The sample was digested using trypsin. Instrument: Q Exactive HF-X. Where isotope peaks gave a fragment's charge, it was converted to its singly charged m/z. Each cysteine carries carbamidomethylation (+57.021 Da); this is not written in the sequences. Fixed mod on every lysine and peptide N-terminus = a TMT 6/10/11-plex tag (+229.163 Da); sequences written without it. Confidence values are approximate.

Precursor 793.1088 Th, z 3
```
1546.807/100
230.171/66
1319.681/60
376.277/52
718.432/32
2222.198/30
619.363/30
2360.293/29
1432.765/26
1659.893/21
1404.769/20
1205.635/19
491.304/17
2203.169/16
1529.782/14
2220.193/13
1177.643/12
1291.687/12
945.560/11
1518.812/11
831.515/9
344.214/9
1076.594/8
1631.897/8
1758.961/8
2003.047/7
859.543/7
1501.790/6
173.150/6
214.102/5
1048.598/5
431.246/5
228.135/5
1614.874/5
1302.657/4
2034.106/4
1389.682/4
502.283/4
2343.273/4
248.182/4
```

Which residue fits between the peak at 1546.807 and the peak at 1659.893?
Gap of 113.086 observed, consistent with residue mass 113.084 for leucine or isoleucine (L/I).

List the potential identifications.
  NSAKGCENLNIVQDK | 99%

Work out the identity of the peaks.
  228.135 int NL
  230.171 whole tag
  344.214 b(1)
  376.277 y(1)
  431.246 b(2)
  491.304 y(2)
  502.283 b(3)
  619.363 y(3)
  718.432 y(4)
  831.515 y(5)
  859.543 b(4)
  945.560 y(6)
  1048.598 a(6)
  1076.594 b(6)
  1177.643 a(7)
  1205.635 b(7)
  1291.687 a(8)
  1302.657 b(8)-NH3
  1319.681 b(8)
  1404.769 a(9)
  1432.765 b(9)
  1518.812 a(10)
  1529.782 b(10)-NH3
  1546.807 b(10)
  1631.897 a(11)
  1659.893 b(11)
  1758.961 b(12)
  2034.106 y(14)

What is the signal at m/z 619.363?
The m/z 619.363 peak is y(3), meaning the last 3 residues (QDK), charge 1+.

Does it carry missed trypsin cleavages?
1 (after K4).

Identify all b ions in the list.
b1, b2, b3, b4, b6, b7, b8, b9, b10, b11 and b12.

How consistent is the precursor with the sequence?
Taking 793.1086 as the calculated m/z, the error equals +0.2 ppm.